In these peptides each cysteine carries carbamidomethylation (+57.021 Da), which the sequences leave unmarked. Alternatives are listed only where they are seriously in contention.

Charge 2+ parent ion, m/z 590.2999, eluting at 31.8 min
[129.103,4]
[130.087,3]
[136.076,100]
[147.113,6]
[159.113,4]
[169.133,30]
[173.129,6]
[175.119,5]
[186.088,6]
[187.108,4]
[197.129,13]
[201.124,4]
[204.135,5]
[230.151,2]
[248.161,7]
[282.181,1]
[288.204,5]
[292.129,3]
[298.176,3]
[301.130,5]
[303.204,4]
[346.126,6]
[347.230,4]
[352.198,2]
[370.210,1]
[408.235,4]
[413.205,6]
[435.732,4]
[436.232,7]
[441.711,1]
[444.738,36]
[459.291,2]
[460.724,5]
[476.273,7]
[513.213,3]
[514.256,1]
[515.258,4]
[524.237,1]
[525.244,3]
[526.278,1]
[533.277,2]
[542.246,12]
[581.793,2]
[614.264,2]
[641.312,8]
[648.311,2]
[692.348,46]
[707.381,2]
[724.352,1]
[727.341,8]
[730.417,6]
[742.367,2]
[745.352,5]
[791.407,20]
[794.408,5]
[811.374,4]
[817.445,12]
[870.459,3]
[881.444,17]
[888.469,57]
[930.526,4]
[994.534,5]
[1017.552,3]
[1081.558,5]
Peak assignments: 129.103 y1-H2O+ | 130.087 y1-NH3+ | 136.076 imm Y | 147.113 y1+ | 169.133 internal PV-CO | 173.129 internal VT-CO | 197.129 internal PV | 201.124 internal VT | 230.151 y2-H2O+ | 248.161 y2+ | 292.129 b3+ | 298.176 internal PVT | 346.126 internal TDE | 347.230 y3+ | 413.205 internal PVTD | 435.732 y8-H2O++ | 444.738 y8++ | 476.273 y4+ | 542.246 internal PVTDE | 641.312 internal PVTDEV | 692.348 y6+ | 870.459 y8-H2O+ | 888.469 y8+
Putative peptide: AGYPVTDEVTK
Chance of being right: 0.99
Modifications: none; Molecular formula: C52H82N12O19; Precursor error: +2.8 ppm; Explained intensity: 68%; Cleavages seen: 6 of 10; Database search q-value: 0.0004; From protein: 3-mercaptopyruvate sulfurtransferase (BruAb1_1060, Q57D76); Precursor neutral mass: 1178.585 Da; Order not shown by the fragments: A1-Y3, P4-V5, T6-D7
Another precursor seems to contribute: VSISSTM(ox)GVGVK [z=2] - 187.108 b2+ | 303.204 y3+ | 459.291 y5+ | 707.381 y7+ | 794.408 y8+ | 881.444 y9+ | 1081.558 y11+

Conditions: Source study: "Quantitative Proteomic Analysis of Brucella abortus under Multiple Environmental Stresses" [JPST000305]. Sample origin: Brucella abortus. Sample conditions: strain: 104-M; material: cells. Proteins were proteolysed with trypsin. Measured on Q Exactive.